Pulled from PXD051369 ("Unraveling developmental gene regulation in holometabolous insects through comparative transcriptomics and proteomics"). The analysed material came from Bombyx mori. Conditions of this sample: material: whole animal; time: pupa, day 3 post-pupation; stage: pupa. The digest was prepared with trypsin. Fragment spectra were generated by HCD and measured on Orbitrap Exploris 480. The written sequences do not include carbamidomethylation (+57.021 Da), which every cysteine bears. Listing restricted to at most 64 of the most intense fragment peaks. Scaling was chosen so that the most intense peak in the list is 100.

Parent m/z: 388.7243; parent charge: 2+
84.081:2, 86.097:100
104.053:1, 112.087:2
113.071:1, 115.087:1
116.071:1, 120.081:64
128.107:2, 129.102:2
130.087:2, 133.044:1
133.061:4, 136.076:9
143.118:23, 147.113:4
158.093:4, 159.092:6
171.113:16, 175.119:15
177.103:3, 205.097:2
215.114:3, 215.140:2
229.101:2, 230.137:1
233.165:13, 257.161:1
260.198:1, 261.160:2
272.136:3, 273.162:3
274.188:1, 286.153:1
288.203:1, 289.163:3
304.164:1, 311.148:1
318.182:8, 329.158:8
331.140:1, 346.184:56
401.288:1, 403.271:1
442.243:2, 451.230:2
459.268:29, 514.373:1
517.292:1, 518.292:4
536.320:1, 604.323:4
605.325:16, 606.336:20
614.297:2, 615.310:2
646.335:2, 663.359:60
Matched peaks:
imm. L/I	86.097
imm. R-NH3	112.087
imm. F	120.081
a2	143.118
y1-NH3	158.093
b2	171.113
y1	175.119
internal GF-CO	177.103
internal GF	205.097
y2-NH3	215.114
y5++	230.137
internal FI-CO	233.165
internal FI	261.160
y3-NH3	272.136
y3	289.163
b3	318.182
y4-NH3	329.158
y4	346.184
y5-NH3	442.243
y5	459.268
y6	606.336
y7-NH3	646.335
y7	663.359
ID: IGFIGGGR (prob. 0.99)
Modified residues: none; Molecular formula: C35H57N11O9; Theoretical neutral mass: 775.4341 Da